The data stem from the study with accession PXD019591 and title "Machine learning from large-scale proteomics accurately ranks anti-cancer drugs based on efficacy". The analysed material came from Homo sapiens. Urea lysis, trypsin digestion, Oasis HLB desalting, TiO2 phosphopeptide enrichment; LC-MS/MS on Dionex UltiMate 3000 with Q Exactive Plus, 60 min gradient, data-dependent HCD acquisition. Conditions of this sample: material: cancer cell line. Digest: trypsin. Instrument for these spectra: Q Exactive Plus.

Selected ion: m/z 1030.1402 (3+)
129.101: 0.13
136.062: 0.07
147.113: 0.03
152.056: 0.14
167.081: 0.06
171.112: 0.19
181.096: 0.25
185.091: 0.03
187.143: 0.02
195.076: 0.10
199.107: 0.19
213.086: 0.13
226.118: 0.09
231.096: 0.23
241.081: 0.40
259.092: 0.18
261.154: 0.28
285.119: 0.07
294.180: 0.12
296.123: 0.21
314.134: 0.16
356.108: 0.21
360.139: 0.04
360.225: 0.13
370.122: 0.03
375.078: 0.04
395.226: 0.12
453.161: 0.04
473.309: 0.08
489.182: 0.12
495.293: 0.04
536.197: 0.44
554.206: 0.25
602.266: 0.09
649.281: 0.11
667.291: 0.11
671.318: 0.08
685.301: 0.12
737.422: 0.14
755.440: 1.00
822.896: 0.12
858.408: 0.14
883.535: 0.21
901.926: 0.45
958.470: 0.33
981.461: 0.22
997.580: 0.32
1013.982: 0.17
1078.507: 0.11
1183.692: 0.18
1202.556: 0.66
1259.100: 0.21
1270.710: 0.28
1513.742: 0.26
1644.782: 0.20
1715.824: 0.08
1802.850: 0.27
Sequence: EEDPTLTEEEISAMY(ph)SSVNKPGQLVNK - 99%
Modifications: phosphorylation on Y15; Formula: C128H207N32O52PS; Precursor error: -0.2 ppm; Share of listed intensity explained: 80%; Backbone bonds with an ion: 16 of 26; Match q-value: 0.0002; Protein: Phosphoprotein associated with glycosphingolipid-enriched microdomains 1 (PAG1, Q9NWQ8); Order not fixed by the main ion series: D3-T5, T7-E10, S16-V18, P21-Q23
Explained peaks: 129.10 [y(1)-H2O]; 147.11 [y(1)]; 171.11 [int. PT-CO]; 181.10 [int. PT-H2O]; 185.09 [int. DP-CO]; 199.11 [int. PT]; 213.09 [int. DP]; 231.10 [a(2)]; 241.08 [b(2)-H2O]; 259.09 [b(2)]; 261.15 [y(2)]; 296.12 [int. DPT-H2O]; 314.13 [int. DPT]; 356.11 [b(3)-H2O]; 360.14 [int. TEE]; 360.23 [y(3)]; 375.08 [int. MY(ph)]; 453.16 [b(4)-H2O]; 473.31 [y(4)]; 489.18 [int. TEEE]; 495.29 [int. PGQLV]; 554.21 [b(5)-H2O]; 667.29 [b(6)-H2O]; 685.30 [b(6)]; 755.44 [y(7)]; 822.90 [y(14)++]; 858.41 [y(15)++]; 883.54 [y(8)]; 901.93 [y(16)++]; 958.47 [y(17)++]; 997.58 [y(9)]; 1013.98 [y(18)-H2O++]; 1078.51 [y(19)-H2O++]; 1202.56 [y(21)++]; 1259.10 [y(22)++]; 1270.71 [y(12)]; 1513.74 [y(13)]; 1644.78 [y(14)]; 1715.82 [y(15)]; 1802.85 [y(16)]